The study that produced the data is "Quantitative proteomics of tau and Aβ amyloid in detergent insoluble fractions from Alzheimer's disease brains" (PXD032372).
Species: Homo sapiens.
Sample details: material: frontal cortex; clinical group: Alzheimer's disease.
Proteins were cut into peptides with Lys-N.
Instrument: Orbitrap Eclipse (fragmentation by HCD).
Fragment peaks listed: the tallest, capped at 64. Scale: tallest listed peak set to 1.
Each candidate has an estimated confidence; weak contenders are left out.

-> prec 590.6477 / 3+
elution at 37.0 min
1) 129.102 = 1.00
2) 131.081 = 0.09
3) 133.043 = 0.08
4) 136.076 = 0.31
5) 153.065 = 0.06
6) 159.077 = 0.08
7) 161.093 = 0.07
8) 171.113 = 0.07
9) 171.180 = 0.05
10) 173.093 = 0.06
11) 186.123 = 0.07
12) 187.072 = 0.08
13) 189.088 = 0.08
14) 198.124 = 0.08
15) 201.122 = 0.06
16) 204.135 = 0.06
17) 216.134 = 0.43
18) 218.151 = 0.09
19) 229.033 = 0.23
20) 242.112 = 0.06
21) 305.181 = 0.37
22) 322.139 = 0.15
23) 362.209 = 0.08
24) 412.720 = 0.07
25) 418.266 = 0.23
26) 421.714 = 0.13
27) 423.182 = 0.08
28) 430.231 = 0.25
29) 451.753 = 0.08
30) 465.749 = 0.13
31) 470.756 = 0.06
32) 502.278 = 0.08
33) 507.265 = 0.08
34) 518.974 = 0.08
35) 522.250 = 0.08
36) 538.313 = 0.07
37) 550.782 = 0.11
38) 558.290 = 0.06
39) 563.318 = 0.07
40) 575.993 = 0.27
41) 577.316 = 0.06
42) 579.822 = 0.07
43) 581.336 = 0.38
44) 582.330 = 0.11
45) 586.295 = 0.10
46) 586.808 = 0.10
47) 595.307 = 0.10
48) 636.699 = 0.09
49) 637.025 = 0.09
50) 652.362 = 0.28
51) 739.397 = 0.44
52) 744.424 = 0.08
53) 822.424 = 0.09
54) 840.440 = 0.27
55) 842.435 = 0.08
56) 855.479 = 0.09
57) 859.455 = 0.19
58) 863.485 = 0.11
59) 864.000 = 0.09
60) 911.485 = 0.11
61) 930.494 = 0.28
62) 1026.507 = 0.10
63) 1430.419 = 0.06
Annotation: 129.102 b2++, 131.081 int(SA-CO), 136.076 imm(Y), 159.077 int(SA), 161.093 int(ST-CO), 171.113 int(GL), 173.093 int(AT), 186.123 int(KG), 187.072 int(DA), 189.088 int(ST), 198.124 int(SK-H2O), 201.122 y2-NH3, 216.134 int(SK), 218.151 y2, 305.181 y3, 322.139 int(SAY), 418.266 y4, 421.714 b8-NH3++, 430.231 b8++, 465.749 b9++, 507.265 b10-H2O++, 550.782 b11-H2O++, 563.318 y5-H2O, 581.336 y5, 586.295 b12-H2O++, 595.307 b12++, 652.362 y6, 739.397 y7, 744.424 b7, 822.424 y8-H2O, 840.440 y8, 842.435 b8-NH3, 859.455 b8, 911.485 y9, 930.494 b9, 1026.507 y10
Leading candidate: KKGLSTEDATSAYISKA
Reliability: secure
Elemental formula: C76H128N20O28
Monoisotopic mass: 1768.9207 Da
Mass error: +0.3 ppm
Backbone bonds with an ion: 10 of 16
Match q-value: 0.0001
Neutral mass: 1768.921 Da
Residues whose order the peaks leave open: G3-E7, K16-A17